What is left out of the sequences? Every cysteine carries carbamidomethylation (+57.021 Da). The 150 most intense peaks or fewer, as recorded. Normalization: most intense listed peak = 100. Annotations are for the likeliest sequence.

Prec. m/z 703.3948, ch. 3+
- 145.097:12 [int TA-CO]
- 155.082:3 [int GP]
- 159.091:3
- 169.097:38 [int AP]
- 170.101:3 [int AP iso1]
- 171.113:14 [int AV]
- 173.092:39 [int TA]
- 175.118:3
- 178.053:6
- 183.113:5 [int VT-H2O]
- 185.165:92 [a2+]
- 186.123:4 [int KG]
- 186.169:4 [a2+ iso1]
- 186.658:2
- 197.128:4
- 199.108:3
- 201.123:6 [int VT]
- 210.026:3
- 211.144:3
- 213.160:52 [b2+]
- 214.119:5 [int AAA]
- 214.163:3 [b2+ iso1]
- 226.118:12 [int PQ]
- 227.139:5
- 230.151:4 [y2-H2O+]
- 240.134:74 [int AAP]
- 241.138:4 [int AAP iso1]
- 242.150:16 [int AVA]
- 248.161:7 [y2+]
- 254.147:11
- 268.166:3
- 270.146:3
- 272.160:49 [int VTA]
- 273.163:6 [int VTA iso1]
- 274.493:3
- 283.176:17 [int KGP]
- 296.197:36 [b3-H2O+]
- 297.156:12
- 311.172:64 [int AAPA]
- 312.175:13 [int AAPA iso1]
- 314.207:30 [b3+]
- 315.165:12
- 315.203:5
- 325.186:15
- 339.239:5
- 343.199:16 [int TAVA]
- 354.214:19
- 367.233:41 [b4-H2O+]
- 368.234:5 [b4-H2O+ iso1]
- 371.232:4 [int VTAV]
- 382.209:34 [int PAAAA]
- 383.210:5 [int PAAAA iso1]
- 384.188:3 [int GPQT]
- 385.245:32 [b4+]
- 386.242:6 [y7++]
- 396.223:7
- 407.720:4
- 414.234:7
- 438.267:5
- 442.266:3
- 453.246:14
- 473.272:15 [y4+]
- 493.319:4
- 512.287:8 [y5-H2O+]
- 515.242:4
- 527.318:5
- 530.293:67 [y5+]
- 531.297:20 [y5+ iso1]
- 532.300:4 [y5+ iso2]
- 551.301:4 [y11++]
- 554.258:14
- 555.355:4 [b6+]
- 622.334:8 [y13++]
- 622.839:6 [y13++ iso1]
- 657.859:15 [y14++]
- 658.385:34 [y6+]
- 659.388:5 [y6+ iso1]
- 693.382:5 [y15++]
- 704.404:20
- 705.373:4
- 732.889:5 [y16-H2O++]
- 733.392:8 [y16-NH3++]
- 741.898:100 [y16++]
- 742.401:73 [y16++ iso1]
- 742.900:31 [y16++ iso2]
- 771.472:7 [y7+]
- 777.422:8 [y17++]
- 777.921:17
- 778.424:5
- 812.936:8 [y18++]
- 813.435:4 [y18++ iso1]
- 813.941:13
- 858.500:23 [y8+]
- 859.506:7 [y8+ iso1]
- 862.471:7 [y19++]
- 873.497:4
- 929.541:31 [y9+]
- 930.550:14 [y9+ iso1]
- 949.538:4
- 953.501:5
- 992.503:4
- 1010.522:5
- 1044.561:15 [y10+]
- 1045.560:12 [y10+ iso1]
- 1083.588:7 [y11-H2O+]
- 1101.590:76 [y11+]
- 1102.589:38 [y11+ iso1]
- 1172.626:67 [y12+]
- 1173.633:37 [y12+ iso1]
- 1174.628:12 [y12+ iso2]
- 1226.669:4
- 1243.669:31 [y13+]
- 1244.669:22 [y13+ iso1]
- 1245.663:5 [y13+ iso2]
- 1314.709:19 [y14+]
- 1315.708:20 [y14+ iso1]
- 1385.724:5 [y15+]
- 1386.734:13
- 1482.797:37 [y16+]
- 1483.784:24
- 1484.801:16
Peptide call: LVTAVAAPAAAAGDASLKGPQTK [0.99]
PTMs: none
Precursor mass error: -0.5 ppm
Explained intensity: 84%
Cleavages seen: 19 of 22
Source protein: Calpastatin (cast, A0ABM3DQ87)
Precursor neutral mass: 2107.163 Da
Residues whose order the peaks leave open: L1-V2, P20-Q21, T22-K23

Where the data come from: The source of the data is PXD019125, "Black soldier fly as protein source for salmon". The sample originates from Salmo salar. The sample: material: skin mucus; time: 7 weeks of feeding. Proteins were digested with trypsin. Spectra were acquired by HCD fragmentation; the instrument was Q Exactive.